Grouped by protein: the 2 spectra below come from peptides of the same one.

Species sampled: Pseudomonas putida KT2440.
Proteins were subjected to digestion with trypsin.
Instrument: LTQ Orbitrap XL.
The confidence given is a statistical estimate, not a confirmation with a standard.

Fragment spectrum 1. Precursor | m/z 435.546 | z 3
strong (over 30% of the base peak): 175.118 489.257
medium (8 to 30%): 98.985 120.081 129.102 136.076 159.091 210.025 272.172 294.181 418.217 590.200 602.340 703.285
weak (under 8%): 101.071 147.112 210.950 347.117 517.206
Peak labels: 101.07: Imm-Q, 159.09: Imm-W, 175.12: y1, 347.12: b2, 418.22: y3, 489.26: y4, 517.21: int(C[Carbamidomethyl]DQL), 590.20: b4, 602.34: y5, 703.29: b5
Top hit: WC[Carbamidomethyl]DQLIAGWR [near certain]

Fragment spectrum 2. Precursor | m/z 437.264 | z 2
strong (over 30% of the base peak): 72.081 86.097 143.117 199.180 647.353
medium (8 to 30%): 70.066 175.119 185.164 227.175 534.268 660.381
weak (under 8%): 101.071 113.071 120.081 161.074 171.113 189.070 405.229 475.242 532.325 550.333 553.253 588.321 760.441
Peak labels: 72.08: Imm-V, 86.10: Imm-L/I, 175.12: y1, 199.18: a2, 227.18: b2, 405.23: y3, 534.27: y4, 647.35: y5, 760.44: y6
Top hit: LLLEVMR [near certain]

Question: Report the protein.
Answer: Glucose-6-phosphate 1-dehydrogenase (zwfA, Q88P31).

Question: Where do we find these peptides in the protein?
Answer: LLLEVMR (422-428), WCDQLIAGWR (446-455).

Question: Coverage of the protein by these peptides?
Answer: Coverage 3% (17/489 residues).